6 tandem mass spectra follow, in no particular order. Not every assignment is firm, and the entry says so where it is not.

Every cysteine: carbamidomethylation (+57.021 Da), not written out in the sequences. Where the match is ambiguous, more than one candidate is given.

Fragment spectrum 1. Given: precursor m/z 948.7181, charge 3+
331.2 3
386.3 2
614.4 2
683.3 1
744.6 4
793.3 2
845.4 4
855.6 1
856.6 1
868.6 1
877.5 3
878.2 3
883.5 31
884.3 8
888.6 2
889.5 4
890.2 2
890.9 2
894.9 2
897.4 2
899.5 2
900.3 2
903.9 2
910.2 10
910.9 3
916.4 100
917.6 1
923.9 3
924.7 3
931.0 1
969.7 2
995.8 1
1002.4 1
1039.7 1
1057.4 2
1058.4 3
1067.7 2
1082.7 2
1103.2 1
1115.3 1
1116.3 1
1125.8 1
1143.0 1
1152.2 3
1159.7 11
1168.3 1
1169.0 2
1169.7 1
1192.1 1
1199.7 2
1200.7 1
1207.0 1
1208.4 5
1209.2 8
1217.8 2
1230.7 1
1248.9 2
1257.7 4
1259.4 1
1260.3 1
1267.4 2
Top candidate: RGGDVES(ph)GKS(ph)EHADSDSDTFYIPSK
Estimated confidence: 90%
Chemical formula: C112H172N32O51P2
Calculated monoisotopic mass: 2843.1324 Da
Explained intensity: 43%
Observed mass: 2843.132 Da
Residues the ladder does not order: R1-D16, S17-I22, P23-K25
Interpreted peaks:
| m/z | ion |
|---|---|
| 331.2 | y(3) |
| 1057.4 | y(9) |
| 845.4 | b(16)-H3PO4++ |
| 1152.2 | b(21)-H3PO4++ |
| 1208.4 | b(22)-H3PO4++ |
| 916.4 | parent-H3PO4+++ |

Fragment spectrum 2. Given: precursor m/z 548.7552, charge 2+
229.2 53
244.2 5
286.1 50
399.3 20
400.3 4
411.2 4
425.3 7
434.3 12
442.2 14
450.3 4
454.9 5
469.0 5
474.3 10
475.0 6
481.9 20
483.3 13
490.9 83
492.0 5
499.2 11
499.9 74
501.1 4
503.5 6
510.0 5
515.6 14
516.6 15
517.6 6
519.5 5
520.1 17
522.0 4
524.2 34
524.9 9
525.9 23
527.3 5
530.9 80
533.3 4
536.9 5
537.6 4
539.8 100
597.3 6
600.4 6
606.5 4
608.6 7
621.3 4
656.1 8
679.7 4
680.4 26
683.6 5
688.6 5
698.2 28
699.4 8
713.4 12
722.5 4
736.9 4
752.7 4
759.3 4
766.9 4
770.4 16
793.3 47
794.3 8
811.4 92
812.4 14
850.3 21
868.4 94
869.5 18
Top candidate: SRS(ph)EGTLGPI
Estimated confidence: 95%
Chemical formula: C42H74N13O19P
Calculated monoisotopic mass: 1095.4962 Da
Explained intensity: 58%
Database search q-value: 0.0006
Observed mass: 1095.496 Da
Residues the ladder does not order: S1-R2, E4-G5, P9-I10
Interpreted peaks:
| m/z | ion |
|---|---|
| 229.2 | y(2) |
| 286.1 | y(3) |
| 399.3 | y(4) |
| 244.2 | b(2) |
| 411.2 | b(3) |
| 597.3 | b(5) |
| 698.2 | b(6) |
| 811.4 | b(7) |
| 868.4 | b(8) |
| 442.2 | b(4)-H3PO4 |
| 499.2 | b(5)-H3PO4 |
| 600.4 | b(6)-H3PO4 |
| 713.4 | b(7)-H3PO4 |
| 793.3 | b(7)-H2O |
| 770.4 | b(8)-H3PO4 |
| 850.3 | b(8)-H2O |
| 434.3 | b(9)-H3PO4++ |
| 499.9 | parent-H3PO4++ |
| 539.8 | parent-H2O++ |
| 400.3 | y(4) isotope |
| 812.4 | b(7) isotope |
| 869.5 | b(8) isotope |

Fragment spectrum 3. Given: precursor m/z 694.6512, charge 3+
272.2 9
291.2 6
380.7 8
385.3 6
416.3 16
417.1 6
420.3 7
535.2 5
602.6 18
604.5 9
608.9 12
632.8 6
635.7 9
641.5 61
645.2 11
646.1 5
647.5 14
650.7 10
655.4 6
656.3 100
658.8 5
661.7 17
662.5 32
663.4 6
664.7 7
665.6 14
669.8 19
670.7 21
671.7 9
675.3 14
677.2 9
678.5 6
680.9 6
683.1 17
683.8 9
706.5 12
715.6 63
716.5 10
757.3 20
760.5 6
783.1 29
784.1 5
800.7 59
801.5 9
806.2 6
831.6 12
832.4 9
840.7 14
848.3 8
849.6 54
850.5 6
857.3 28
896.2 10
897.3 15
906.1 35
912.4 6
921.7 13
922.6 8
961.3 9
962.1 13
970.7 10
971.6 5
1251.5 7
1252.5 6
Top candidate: AAEIST(ph)PERTDAPKDESGK
Estimated confidence: 90%
Also possible: AAEIS(ph)TPERTDAPKDESGK - 5%
The doubt is over which residue is modified.
Chemical formula: C82H137N24O37P
Calculated monoisotopic mass: 2080.9314 Da
Explained intensity: 54%
Observed mass: 2080.932 Da
Residues the ladder does not order: P7-E8, R9-D11, P13-K14, S17-K19
Interpreted peaks (first sequence):
| m/z | ion |
|---|---|
| 291.2 | y(3) |
| 420.3 | y(4) |
| 535.2 | y(5) |
| 760.5 | y(7) |
| 380.7 | y(7)++ |
| 416.3 | y(8)++ |
| 602.6 | y(11)++ |
| 715.6 | y(13)++ |
| 806.2 | y(14)++ |
| 849.6 | y(15)++ |
| 906.1 | y(16)++ |
| 604.5 | y(16)+++ |
| 970.7 | y(17)++ |
| 647.5 | y(17)+++ |
| 272.2 | b(3) |
| 385.3 | b(4) |
| 1251.5 | b(11) |
| 706.5 | y(13)-H2O++ |
| 800.7 | y(15)-H3PO4++ |
| 857.3 | y(16)-H3PO4++ |
| 921.7 | y(17)-H3PO4++ |
| 641.5 | y(17)-H2O+++ |
| 783.1 | b(15)-H3PO4++ |
| 661.7 | b(12)++ or b(13)-H3PO4++ |
| 831.6 | y(8) or b(15)++ |
| 662.5 | parent-H3PO4+++ |
| 1252.5 | b(11) isotope |

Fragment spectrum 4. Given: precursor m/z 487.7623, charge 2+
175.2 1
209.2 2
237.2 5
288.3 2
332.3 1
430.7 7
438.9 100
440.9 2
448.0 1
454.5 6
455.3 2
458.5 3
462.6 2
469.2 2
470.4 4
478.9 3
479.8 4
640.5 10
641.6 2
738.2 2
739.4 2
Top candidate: HVIS(ph)GILR
Estimated confidence: 50%
Also possible: HVLS(ph)GLIR - 50%
The sequence fits with Ile and with Leu.
Observed mass: 973.510 Da
Interpreted peaks (first sequence):
| m/z | ion |
|---|---|
| 175.2 | y(1) |
| 288.3 | y(2) |
| 458.5 | y(4) |
| 237.2 | b(2) |
| 640.5 | y(6)-H3PO4 |
| 332.3 | b(3)-H2O |
| 209.2 | a(2) |
| 438.9 | parent-H3PO4++ |
| 478.9 | parent-H2O++ |
| 641.6 | y(6)-H3PO4 isotope |

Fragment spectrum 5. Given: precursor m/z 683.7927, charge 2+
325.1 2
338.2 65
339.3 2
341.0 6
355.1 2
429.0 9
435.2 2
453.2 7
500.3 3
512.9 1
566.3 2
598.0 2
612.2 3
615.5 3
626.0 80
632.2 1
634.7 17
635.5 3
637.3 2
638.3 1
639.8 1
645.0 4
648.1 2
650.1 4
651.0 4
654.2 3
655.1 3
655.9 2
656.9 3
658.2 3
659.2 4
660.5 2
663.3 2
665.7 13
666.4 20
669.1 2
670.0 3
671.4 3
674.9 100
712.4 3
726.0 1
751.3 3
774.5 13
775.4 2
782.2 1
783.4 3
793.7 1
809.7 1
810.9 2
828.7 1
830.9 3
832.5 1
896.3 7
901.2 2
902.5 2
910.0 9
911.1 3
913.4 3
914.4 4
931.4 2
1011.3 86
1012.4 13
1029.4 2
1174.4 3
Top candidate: ERS(ph)YNALDYR
Estimated confidence: 90%
Also possible: ERSY(ph)NALDYR - 10%
The doubt is over which residue is modified.
Chemical formula: C55H84N17O22P
Calculated monoisotopic mass: 1365.5714 Da
Explained intensity: 52%
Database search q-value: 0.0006
Observed mass: 1365.571 Da
Residues the ladder does not order: E1-Y4, A6-D8, Y9-R10
Interpreted peaks (first sequence):
| m/z | ion |
|---|---|
| 338.2 | y(2) |
| 637.3 | y(5) |
| 751.3 | y(6) |
| 1029.4 | b(8) |
| 355.1 | b(3)-H3PO4 |
| 632.2 | b(5)-H3PO4 |
| 783.4 | b(6)-H2O |
| 896.3 | b(7)-H2O |
| 931.4 | b(8)-H3PO4 |
| 1011.3 | b(8)-H2O |
| 1174.4 | b(9)-H2O |
| 634.7 | parent-H3PO4++ |
| 674.9 | parent-H2O++ |

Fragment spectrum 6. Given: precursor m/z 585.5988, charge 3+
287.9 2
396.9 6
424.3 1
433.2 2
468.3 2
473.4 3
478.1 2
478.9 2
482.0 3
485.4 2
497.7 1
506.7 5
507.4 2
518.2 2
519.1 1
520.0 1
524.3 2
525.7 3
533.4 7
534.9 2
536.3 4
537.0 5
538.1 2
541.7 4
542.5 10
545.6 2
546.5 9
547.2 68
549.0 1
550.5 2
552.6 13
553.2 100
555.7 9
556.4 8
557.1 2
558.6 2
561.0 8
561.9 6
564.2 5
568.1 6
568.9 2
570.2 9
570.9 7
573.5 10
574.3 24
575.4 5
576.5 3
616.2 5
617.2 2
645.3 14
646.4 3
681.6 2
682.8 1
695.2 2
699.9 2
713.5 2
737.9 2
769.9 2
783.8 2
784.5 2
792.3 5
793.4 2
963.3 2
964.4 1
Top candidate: S(ph)PTHIPSYM(ox)APTASAK
Estimated confidence: 85%
Chemical formula: C73H116N19O27PS
Calculated monoisotopic mass: 1753.7746 Da
Explained intensity: 49%
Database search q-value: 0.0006
Observed mass: 1753.775 Da
Residues the ladder does not order: S1-I5, P6-Y8, P11-K16
Interpreted peaks:
| m/z | ion |
|---|---|
| 574.3 | y(6) |
| 645.3 | y(7) |
| 792.3 | y(8) |
| 396.9 | y(8)++ |
| 570.2 | y(11)++ |
| 616.2 | b(5) |
| 555.7 | b(9)++ |
| 506.7 | b(9)-H3PO4++ |
| 546.5 | b(9)-H2O++ |
| 542.5 | b(10)-H3PO4++ |
| 553.2 | parent-H3PO4+++ |
| 575.4 | y(6) isotope |
| 617.2 | b(5) isotope |
| 646.4 | y(7) isotope |
| 793.4 | y(8) isotope |

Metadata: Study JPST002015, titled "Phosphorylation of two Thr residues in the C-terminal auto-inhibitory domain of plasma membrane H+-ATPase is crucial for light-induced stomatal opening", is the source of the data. The origin of the sample is Arabidopsis thaliana. Guard cell protoplasts stopped with TCA; urea lysis, reduction/alkylation, Lys-C/trypsin digestion, phosphopeptide enrichment by HAMMOC (lactic acid-modified titania); nanoLC-MS/MS on C18, LTQ-Orbitrap, DDA top-10. Enzymatic digestion was performed using trypsin. MS used: LTQ Orbitrap. The fragment scans are low resolution (about ±0.5 m/z).